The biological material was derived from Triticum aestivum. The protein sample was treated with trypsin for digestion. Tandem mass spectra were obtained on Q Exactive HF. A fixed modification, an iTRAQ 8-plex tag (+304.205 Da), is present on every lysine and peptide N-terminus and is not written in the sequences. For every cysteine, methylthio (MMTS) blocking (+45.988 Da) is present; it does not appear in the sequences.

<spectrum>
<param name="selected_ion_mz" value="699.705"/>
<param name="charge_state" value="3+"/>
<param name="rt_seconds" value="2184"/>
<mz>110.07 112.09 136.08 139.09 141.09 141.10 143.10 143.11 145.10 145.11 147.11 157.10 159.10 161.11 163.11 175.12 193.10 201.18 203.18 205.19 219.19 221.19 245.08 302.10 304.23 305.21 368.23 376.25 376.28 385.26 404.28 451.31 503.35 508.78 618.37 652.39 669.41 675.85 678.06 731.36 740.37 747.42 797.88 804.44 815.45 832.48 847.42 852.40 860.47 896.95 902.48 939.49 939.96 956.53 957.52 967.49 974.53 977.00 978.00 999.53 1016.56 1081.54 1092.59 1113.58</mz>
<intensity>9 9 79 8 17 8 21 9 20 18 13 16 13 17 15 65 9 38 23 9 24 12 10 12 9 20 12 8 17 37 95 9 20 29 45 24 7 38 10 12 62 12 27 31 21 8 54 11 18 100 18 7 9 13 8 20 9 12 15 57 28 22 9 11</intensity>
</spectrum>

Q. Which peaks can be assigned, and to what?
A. 175.12 y1 | 385.26 y3 | 669.41 y6 | 832.48 y7 | 1016.56 y9 | 508.78 y9++ | 675.85 y12++ | 740.37 y13++ | 797.88 y14++ | 847.42 y15++ | 404.28 b1 | 503.35 b2 | 618.37 b3 | 747.42 b4 | 804.44 b5 | 967.49 b6 | 1081.54 b7 | 368.23 y3-NH3 | 652.39 y6-NH3 | 815.45 y7-NH3 | 902.48 y8-NH3 | 999.53 y9-NH3 | 1113.58 y10-NH3 | 731.36 y13-H2O++ | 896.95 b14-NH3++ | 376.28 a1 | 245.08 int. DE | 302.10 int. DEG | 112.09 imm. R-NH3 | 136.08 imm. Y | 305.21 tag ion

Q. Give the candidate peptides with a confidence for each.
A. VVDEGYNPSYGARPLR [0.99]

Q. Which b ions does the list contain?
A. b1, b2, b3, b4, b5, b6 and b7.

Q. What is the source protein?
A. Clp R domain-containing protein (LOC123102898, A0A3B6KF51), residues 850 to 865; the same sequence is also encoded elsewhere (other genes: 6).

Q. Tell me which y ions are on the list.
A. y1, y3, y6, y7, y9, y12, y13, y14 and y15.